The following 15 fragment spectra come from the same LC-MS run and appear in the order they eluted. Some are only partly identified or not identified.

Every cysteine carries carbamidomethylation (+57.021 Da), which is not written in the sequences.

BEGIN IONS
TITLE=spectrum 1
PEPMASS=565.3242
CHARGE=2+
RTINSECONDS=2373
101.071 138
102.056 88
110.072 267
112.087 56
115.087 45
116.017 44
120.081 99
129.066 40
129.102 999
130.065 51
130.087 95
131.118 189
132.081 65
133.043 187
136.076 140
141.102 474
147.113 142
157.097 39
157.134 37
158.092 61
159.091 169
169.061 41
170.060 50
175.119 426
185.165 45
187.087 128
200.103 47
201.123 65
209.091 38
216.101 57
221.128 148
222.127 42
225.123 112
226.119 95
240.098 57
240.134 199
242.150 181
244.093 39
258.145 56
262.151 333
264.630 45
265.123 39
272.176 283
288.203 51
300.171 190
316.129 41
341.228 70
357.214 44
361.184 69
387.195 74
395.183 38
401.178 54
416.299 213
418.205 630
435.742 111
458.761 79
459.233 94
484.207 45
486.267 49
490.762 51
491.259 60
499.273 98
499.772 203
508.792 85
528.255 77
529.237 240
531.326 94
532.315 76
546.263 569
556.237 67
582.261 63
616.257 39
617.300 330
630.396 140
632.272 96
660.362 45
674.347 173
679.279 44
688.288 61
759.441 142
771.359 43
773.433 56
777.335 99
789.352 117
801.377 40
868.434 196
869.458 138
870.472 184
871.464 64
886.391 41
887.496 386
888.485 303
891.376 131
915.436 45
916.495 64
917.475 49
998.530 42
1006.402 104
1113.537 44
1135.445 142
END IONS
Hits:
1. LQQEVDKLR as its M+1 isotope	99%
Annotated peaks: 101.071 imm. Q; 102.056 imm. E; 112.087 imm. R-NH3; 158.092 y1-NH3; 175.119 y1; 225.123 b2-NH3; 242.150 b2; 288.203 y2; 416.299 y3; 435.742 y7-NH3++; 499.273 y8-H2O++; 499.772 y8-NH3++; 531.326 y4; 630.396 y5; 759.441 y6; 870.472 y7-NH3; 887.496 y7; 998.530 y8-NH3

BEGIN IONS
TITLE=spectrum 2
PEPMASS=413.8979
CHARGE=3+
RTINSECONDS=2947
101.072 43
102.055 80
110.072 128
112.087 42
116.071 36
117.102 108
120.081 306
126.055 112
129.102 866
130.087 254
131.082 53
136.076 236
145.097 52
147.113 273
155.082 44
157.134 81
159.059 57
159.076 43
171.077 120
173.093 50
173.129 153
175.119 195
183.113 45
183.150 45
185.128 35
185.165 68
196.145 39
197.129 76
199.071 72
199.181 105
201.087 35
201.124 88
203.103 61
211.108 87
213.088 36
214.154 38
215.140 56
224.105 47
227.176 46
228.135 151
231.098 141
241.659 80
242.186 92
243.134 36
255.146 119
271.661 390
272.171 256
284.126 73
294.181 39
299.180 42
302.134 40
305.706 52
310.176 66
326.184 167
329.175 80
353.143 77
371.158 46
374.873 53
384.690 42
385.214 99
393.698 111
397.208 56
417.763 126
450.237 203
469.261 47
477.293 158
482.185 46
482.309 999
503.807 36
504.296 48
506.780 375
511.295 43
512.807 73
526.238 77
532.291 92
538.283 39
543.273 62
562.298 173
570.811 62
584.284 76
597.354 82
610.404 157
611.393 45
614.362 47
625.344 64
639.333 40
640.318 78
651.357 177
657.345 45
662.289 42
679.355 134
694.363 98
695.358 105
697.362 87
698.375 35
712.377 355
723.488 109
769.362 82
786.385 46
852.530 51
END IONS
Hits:
1. VQLLEDGGRPR	99%
Annotated peaks: 101.072 imm. Q; 102.055 imm. E; 112.087 imm. R-NH3; 175.119 y1; 211.108 b2-NH3; 228.135 b2; 255.146 y2-NH3; 271.661 y5++; 272.171 y2; 329.175 y6++; 384.690 y7-H2O++; 393.698 y7++; 450.237 y8++; 506.780 y9++; 562.298 y10-NH3++; 570.811 y10++; 639.333 y6-H2O; 640.318 y6-NH3; 657.345 y6; 698.375 b6; 769.362 y7-NH3; 786.385 y7

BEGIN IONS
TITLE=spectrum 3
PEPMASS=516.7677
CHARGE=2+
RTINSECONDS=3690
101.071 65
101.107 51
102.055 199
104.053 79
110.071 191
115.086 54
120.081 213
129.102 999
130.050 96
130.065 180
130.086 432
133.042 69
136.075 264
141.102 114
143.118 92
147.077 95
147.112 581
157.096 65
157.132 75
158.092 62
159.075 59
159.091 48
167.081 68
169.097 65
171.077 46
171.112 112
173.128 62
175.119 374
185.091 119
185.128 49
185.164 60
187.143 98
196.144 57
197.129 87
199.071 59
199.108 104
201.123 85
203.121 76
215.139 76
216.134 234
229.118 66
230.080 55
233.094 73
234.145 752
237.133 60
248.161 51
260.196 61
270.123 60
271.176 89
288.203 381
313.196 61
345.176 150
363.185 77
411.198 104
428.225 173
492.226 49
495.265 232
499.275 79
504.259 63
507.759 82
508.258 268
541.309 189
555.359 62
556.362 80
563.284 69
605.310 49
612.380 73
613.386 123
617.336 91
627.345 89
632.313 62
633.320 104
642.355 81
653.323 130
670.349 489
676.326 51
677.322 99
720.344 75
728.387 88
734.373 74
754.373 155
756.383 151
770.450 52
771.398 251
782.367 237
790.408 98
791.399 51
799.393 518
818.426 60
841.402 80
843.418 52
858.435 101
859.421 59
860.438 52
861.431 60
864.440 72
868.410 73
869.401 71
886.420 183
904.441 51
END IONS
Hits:
1. (+43.01)-LRDIEESK	90%
Annotated peaks: 101.107 imm. K; 102.055 imm. E; 129.102 a1; 130.086 y1-NH3; 147.112 y1; 157.096 b1; 201.123 internal DI-CO; 216.134 y2-H2O; 229.118 internal DI; 234.145 y2; 313.196 b2; 345.176 y3-H2O; 363.185 y3; 411.198 b3-NH3; 428.225 b3; 492.226 y4; 507.759 precursor-H2O++; 508.258 precursor-NH3++; 541.309 b4; 605.310 y5; 642.355 a5; 653.323 b5-NH3; 670.349 b5; 720.344 y6; 771.398 a6; 782.367 b6-NH3; 799.393 b6; 858.435 y7-H2O; 859.421 y7-NH3; 868.410 b7-H2O; 869.401 b7-NH3; 886.420 b7

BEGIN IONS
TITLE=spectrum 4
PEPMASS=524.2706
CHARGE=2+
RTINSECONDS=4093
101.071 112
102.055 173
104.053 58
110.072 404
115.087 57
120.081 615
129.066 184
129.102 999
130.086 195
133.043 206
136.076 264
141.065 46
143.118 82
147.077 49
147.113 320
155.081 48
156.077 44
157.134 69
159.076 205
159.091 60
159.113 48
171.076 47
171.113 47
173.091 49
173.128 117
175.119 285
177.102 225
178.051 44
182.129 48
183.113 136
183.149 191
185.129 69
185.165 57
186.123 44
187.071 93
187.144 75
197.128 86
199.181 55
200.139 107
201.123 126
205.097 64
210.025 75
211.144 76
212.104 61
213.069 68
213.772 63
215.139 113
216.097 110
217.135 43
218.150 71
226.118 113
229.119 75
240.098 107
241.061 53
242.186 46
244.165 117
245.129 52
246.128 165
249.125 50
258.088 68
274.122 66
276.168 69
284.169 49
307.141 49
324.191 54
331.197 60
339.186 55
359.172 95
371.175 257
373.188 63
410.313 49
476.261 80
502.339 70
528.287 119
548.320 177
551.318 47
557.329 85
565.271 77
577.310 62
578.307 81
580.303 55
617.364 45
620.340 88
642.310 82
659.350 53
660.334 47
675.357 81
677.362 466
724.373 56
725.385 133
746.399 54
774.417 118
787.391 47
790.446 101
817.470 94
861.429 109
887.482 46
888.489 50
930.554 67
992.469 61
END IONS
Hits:
1. CPLPFNTAK	99%
Annotated peaks: 120.081 imm. F; 129.102 y1-H2O; 130.086 y1-NH3; 133.043 a1; 147.113 y1; 200.139 y2-H2O; 201.123 y2-NH3; 218.150 y2; 258.088 b2; 339.186 y6++; 359.172 internal PFN; 371.175 b3; 580.303 y5; 659.350 y6-H2O; 660.334 y6-NH3; 677.362 y6; 790.446 y7

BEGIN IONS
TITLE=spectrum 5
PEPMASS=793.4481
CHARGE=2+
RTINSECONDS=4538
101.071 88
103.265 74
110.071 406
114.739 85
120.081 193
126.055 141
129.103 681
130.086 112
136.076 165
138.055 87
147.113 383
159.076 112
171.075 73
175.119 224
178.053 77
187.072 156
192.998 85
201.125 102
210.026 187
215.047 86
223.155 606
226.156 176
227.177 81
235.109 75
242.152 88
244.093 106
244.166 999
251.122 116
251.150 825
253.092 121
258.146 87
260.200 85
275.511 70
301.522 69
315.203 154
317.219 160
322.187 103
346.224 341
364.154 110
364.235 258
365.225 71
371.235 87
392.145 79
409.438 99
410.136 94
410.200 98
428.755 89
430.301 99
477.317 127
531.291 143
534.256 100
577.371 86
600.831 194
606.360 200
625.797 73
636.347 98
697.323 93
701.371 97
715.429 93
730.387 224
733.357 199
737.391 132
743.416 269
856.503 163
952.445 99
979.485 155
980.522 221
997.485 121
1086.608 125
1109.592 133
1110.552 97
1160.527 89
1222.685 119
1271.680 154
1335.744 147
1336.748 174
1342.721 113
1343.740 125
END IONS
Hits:
1. HLIIEHIMVNAAPK	99%
Annotated peaks: 110.071 imm. H; 129.103 y1-H2O; 130.086 y1-NH3; 147.113 y1; 223.155 a2; 226.156 y2-H2O; 227.177 internal LI; 244.166 y2; 251.150 b2; 315.203 y3; 346.224 b3-H2O; 364.235 b3; 428.755 b7++; 477.317 b4; 600.831 b10++; 606.360 b5; 636.347 b11++; 715.429 a6; 730.387 y7; 743.416 b6; 856.503 b7; 980.522 y9; 1086.608 b9; 1109.592 y10; 1271.680 b11; 1335.744 y12; 1336.748 y12 isotope; 1342.721 b12

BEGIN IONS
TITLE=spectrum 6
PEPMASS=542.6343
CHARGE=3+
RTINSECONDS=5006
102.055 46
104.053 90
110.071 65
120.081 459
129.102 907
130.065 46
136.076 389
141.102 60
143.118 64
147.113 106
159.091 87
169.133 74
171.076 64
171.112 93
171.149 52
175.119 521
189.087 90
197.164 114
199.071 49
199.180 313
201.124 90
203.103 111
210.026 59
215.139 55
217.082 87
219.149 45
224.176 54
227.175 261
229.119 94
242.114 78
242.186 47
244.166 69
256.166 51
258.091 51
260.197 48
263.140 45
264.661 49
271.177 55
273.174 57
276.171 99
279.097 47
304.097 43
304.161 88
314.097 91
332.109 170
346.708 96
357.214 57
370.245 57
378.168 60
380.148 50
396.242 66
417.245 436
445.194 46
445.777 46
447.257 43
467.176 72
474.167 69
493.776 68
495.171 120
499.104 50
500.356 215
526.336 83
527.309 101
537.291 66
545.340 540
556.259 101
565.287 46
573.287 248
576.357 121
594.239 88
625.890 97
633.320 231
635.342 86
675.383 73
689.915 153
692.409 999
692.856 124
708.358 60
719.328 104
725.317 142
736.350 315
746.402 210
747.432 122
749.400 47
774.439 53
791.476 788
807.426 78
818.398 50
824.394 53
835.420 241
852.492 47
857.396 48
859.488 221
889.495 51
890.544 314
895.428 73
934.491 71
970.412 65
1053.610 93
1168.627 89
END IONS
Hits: unassigned

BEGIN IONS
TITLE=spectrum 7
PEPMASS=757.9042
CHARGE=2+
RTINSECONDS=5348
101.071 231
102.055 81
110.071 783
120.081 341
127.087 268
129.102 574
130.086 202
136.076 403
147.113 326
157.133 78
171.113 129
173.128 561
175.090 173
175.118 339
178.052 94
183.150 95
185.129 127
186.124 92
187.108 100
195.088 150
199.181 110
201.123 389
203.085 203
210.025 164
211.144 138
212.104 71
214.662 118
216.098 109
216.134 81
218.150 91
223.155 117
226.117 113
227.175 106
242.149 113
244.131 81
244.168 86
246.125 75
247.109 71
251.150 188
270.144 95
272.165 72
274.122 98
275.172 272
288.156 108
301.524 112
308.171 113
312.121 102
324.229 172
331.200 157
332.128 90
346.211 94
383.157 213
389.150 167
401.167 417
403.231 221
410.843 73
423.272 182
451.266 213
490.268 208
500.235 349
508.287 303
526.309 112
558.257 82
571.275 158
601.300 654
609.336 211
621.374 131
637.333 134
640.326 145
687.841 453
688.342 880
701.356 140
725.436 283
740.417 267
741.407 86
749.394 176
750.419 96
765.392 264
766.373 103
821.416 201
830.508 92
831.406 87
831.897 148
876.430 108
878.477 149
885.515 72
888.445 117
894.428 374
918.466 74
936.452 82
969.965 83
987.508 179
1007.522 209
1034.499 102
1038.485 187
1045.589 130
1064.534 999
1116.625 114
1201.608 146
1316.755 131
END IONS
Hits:
1. LSLHGIEGAFSGAGAK	99%
Annotated peaks: 102.055 imm. E; 110.071 imm. H; 120.081 imm. F; 129.102 y1-H2O; 130.086 y1-NH3; 147.113 y1; 173.128 a2; 201.123 b2; 216.098 internal SGA; 218.150 y2; 275.172 y3; 308.171 internal LHG; 346.211 y4; 403.231 y5; 423.272 a4; 451.266 b4; 490.268 y6; 508.287 b5; 601.300 y13++; 621.374 b6; 637.333 y7; 640.326 b14-H2O++; 701.356 y15++; 749.394 precursor-NH3++; 750.419 b7; 765.392 y9; 876.430 y10-H2O; 878.477 b9; 894.428 y10; 1007.522 y11; 1064.534 y12; 1201.608 y13

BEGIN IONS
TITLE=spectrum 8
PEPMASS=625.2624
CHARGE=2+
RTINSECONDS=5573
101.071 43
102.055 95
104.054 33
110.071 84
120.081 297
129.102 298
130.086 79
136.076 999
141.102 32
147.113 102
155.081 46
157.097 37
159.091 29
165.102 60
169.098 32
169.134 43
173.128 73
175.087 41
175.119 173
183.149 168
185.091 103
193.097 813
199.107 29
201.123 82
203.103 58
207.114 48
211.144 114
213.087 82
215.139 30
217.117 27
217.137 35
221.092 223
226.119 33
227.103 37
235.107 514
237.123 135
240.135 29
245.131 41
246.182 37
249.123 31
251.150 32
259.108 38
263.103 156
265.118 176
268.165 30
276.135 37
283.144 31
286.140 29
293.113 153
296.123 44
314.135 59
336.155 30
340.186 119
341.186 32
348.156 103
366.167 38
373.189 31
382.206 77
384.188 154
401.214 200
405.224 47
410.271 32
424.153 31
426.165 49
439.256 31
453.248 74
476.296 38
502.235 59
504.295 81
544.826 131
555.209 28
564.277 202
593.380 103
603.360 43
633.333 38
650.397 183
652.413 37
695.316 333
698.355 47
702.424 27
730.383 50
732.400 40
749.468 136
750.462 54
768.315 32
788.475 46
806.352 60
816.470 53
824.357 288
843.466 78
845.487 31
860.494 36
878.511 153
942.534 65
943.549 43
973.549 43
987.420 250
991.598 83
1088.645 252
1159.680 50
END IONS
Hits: unassigned

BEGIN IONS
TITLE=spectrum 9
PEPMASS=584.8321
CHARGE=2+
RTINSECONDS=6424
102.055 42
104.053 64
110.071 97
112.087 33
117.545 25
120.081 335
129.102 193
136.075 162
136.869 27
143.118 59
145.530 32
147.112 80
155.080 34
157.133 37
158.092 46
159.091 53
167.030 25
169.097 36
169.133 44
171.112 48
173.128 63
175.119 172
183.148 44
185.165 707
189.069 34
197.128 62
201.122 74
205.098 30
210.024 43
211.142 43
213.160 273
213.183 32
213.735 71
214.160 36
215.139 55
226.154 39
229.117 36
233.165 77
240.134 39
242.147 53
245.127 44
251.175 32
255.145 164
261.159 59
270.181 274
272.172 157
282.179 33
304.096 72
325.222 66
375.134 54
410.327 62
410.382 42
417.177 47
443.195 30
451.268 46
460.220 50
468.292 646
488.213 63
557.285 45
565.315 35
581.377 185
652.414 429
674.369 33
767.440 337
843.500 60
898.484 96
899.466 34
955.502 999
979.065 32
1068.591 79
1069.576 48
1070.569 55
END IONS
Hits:
1. VLGMDALPVPR as its M+1 isotope	99%
Annotated peaks: 104.053 imm. M; 112.087 imm. R-NH3; 143.118 internal LG-CO; 158.092 y1-NH3; 169.133 internal PV-CO; 171.112 internal LG; 175.119 y1; 185.165 a2; 189.069 internal GM; 197.128 internal PV; 213.160 b2; 255.145 y2-NH3; 270.181 b3; 272.172 y2; 282.179 internal ALP; 304.096 internal GMD; 375.134 internal GMDA; 417.177 internal LGMD; 451.268 y4-NH3; 468.292 y4; 581.377 y5; 652.414 y6; 767.440 y7; 898.484 y8; 955.502 y9; 1068.591 y10

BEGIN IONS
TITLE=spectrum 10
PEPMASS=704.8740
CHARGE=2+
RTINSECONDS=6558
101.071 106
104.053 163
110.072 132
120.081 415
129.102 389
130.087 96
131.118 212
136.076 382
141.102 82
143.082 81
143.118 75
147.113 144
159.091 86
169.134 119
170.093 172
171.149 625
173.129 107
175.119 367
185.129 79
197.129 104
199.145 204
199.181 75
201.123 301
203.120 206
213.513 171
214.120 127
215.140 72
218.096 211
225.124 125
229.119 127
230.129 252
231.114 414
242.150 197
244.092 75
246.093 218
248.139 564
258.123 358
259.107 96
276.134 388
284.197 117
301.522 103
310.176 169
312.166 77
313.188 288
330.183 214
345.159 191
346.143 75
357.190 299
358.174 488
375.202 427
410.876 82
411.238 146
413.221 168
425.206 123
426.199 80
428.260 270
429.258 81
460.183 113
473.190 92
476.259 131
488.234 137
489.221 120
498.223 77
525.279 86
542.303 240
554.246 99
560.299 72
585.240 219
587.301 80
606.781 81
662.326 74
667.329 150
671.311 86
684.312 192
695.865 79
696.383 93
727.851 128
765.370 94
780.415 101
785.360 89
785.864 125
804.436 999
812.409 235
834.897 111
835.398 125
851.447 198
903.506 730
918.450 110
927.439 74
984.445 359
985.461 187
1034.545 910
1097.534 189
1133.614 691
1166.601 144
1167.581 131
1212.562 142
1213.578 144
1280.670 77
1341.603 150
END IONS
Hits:
1. LQDSIALLEDYK as its M+1 isotope	99%
Annotated peaks: 101.071 imm. Q; 129.102 y1-H2O; 130.087 y1-NH3; 136.076 imm. Y; 147.113 y1; 225.124 b2-NH3; 242.150 b2; 310.176 y2; 425.206 y3; 426.199 b4-H2O; 554.246 y4; 667.329 y5; 695.865 precursor-NH3++; 780.415 y6; 851.447 y7; 1034.545 y9-NH3; 1166.601 y10

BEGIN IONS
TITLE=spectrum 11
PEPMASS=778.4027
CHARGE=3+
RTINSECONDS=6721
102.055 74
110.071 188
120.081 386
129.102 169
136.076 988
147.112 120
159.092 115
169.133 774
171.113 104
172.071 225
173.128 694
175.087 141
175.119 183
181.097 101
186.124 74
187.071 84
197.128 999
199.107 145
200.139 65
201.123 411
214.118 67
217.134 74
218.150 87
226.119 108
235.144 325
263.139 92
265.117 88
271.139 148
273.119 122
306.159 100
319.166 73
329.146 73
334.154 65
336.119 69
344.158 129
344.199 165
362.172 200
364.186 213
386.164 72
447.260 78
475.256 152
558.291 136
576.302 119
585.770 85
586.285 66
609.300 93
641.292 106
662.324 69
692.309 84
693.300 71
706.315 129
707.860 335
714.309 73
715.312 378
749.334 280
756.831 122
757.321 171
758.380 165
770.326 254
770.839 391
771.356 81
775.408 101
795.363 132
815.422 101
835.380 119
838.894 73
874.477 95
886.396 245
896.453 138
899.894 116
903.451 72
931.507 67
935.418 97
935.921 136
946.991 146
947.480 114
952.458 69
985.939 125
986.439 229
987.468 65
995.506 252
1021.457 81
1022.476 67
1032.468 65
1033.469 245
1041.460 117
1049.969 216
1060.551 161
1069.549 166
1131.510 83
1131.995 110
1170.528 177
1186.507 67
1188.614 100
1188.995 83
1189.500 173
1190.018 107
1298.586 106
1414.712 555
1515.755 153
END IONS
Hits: no peptide assigned

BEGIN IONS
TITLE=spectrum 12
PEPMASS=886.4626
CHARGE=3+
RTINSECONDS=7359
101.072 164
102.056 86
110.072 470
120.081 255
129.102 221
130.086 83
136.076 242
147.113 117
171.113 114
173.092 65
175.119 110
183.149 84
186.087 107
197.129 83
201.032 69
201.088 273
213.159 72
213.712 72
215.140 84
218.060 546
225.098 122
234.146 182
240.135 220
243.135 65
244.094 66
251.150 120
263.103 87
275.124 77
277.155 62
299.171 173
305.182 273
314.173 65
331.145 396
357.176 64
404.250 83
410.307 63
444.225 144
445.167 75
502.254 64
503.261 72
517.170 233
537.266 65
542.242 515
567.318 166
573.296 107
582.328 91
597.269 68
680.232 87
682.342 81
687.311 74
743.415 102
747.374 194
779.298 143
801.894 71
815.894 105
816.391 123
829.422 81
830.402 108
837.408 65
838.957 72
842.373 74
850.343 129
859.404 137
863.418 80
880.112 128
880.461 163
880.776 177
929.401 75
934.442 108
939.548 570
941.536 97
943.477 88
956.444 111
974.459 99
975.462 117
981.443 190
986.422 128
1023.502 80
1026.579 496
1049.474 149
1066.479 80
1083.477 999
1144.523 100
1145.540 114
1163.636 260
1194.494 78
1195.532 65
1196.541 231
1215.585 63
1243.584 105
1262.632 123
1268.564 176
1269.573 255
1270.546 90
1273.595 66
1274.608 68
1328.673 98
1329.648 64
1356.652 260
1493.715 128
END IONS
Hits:
1. RTFMGSVSDYVLHHSPVPVLVCR as its M+1 isotope	85%
Annotated peaks: 110.072 imm. H; 120.081 imm. F; 136.076 imm. Y; 175.119 y1; 582.328 y10++; 743.415 y6; 747.374 b13++; 815.894 b14++; 816.391 b14++ isotope; 859.404 b15++; 880.112 precursor-H2O+++; 880.461 precursor-NH3+++; 939.548 y8; 981.443 b9; 1026.579 y9; 1144.523 b10; 1163.636 y10; 1215.585 a11; 1243.584 b11; 1328.673 precursor++; 1356.652 b12; 1493.715 b13

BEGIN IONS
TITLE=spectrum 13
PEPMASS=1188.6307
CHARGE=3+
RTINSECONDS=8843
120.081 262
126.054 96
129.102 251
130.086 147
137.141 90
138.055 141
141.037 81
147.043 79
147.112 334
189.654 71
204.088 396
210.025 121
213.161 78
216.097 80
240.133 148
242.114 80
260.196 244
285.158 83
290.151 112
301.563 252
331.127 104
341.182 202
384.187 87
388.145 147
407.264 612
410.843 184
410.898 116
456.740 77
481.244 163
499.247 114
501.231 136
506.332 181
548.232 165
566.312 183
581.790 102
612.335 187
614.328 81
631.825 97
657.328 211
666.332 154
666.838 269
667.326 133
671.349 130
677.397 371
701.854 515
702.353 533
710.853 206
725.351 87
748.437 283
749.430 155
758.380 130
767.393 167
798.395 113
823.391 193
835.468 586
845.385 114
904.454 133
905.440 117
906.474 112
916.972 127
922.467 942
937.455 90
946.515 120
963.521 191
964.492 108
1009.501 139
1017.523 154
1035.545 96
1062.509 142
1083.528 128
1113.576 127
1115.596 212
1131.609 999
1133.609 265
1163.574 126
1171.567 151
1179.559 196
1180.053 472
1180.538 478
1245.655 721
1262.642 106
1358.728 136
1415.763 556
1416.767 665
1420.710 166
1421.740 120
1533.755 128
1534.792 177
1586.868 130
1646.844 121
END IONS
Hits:
1. FAAEEFKVPAATSAIITNDGIGINPAQSAGNVFLK as its M+2 isotope	95%
Annotated peaks: 120.081 imm. F; 129.102 y1-H2O; 130.086 y1-NH3; 147.112 y1; 216.097 internal TN; 240.133 internal PAA; 260.196 y2; 285.158 internal GIN; 290.151 b3; 331.127 internal TND; 341.182 internal PAAT; 384.187 internal PAQS; 388.145 internal TNDG; 407.264 y3; 499.247 internal PAATSA; 506.332 y4; 548.232 b5; 566.312 y11++; 614.328 y12-H2O++; 631.825 b12++; 666.332 b13-H2O++; 666.838 b13-NH3++; 671.349 y13-NH3++; 677.397 y6; 701.854 b14-H2O++; 702.353 b14-NH3++; 710.853 b14++; 748.437 y7; 767.393 b15++; 823.391 b7; 835.468 y8; 904.454 b8-H2O; 905.440 b8-NH3; 922.467 b8; 946.515 y9-NH3; 963.521 y9; 1017.523 b20++; 1131.609 y11; 1245.655 y12; 1262.642 b12; 1358.728 y13; 1415.763 y14; 1416.767 y14 isotope; 1420.710 b14

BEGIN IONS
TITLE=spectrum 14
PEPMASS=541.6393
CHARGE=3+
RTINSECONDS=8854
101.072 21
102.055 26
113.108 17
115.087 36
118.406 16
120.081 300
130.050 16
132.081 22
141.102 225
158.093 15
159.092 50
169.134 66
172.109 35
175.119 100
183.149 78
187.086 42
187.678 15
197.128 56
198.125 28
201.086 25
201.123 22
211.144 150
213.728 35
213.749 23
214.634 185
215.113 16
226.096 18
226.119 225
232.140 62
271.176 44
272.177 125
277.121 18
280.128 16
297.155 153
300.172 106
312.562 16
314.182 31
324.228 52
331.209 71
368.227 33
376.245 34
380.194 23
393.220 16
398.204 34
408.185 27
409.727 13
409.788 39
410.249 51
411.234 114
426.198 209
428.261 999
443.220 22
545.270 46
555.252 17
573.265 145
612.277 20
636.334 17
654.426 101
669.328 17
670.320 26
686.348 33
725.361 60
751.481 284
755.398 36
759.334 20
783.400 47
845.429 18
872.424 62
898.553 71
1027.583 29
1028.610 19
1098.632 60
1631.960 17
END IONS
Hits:
1. IWPQGE(+14.02)FPLIPVGR	85%
Annotated peaks: 101.072 imm. Q; 120.081 imm. F; 158.093 y1-NH3; 159.092 imm. W; 169.134 internal PV-CO; 175.119 y1; 183.149 internal PL-CO; 197.128 internal PV; 198.125 internal PQ-CO; 201.086 internal GE(+14.02); 211.144 internal PL; 214.634 y4++; 215.113 y2-NH3; 226.119 internal PQ; 232.140 y2; 271.176 y5++; 272.177 a2; 300.172 b2; 314.182 y3-NH3; 324.228 internal PLI; 331.209 y3; 376.245 y7++; 410.249 y4-H2O; 411.234 y4-NH3; 426.198 internal PQGE(+14.02); 428.261 y4; 573.265 internal PQGE(+14.02)F; 654.426 y6; 670.320 internal PQGE(+14.02)FP; 725.361 b6; 751.481 y7; 872.424 b7; 898.553 y8; 1098.632 y10

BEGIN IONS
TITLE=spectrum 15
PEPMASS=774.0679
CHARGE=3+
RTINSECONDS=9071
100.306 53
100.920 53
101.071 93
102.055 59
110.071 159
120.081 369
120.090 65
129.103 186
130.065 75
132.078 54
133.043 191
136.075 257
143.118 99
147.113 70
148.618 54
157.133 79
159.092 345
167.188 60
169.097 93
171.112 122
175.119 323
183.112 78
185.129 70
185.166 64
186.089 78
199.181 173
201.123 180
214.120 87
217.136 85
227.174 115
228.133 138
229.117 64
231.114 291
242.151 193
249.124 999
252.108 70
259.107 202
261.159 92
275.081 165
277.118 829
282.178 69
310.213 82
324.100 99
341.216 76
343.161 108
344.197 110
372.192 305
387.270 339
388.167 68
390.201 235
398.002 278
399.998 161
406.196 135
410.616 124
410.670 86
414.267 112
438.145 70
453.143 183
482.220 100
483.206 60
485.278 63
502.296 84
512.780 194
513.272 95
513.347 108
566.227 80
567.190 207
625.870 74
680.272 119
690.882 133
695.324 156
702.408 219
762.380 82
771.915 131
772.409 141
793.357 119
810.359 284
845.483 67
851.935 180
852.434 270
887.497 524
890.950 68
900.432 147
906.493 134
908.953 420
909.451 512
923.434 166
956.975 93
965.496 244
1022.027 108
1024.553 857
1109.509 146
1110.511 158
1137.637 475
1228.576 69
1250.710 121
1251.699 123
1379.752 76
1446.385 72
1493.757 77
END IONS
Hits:
1. EFLLNCYEILHNASLDVLR as its M+1 isotope	99%
Annotated peaks: 102.055 a1; 110.071 imm. H; 120.081 imm. F; 133.043 imm. C(cam); 136.075 imm. Y; 175.119 y1; 183.112 internal SL-H2O; 186.089 internal NA; 199.181 internal LL-CO; 201.123 internal SL; 227.174 internal LL; 228.133 internal LN; 229.117 internal LD; 249.124 a2; 252.108 internal HN; 259.107 b2-H2O; 261.159 internal FL; 275.081 internal NC; 277.118 b2; 324.100 internal CY; 341.216 internal LLN; 372.192 b3-H2O; 387.270 y3; 388.167 internal LNC; 390.201 b3; 406.196 internal YEI; 438.145 internal NCY; 453.143 internal CYE; 485.278 b4-H2O; 502.296 y4; 512.780 y9++; 566.227 internal CYEI; 567.190 internal NCYE; 625.870 y11++; 702.408 y6; 771.915 y13++; 772.409 y13++ isotope; 851.935 y14++; 852.434 y14++ isotope; 887.497 y8; 900.432 b15-H2O++; 908.953 y15++; 909.451 b15++; 956.975 y16-NH3++; 965.496 y16++; 1022.027 y17++; 1024.553 y9; 1137.637 y10; 1250.710 y11; 1379.752 y12

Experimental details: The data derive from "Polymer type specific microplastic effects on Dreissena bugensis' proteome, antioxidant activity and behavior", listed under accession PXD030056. Species sampled: Dreissena rostriformis bugensis. Digestive gland lysed in urea/thiourea/CHAPS buffer, sonicated, reduced, alkylated and trypsin-digested in solution; nano-LC on PepMap C18 (50 cm) with 170 min gradient; Q Exactive HF-X data-dependent acquisition, top 15. Recorded for this sample: material: digestive gland. The protease used was trypsin. Spectrometer: Q Exactive HF-X.